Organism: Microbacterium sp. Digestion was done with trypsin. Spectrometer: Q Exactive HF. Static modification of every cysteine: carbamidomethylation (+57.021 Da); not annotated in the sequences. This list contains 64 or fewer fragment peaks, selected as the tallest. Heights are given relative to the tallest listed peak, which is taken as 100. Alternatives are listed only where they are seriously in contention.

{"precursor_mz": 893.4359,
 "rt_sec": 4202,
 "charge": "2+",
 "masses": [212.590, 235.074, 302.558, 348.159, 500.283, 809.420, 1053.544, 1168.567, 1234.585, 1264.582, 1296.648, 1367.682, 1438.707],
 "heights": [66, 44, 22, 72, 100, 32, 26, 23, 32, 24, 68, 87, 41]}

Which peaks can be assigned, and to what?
[(235.074, "b2"), (348.159, "b3"), (500.283, "y4"), (809.420, "y7"), (1053.544, "y9"), (1168.567, "y10"), (1296.648, "y12"), (1367.682, "y13"), (1438.707, "y14")]

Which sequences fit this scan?
M(ox)SLAAGADMITHAPLDR, high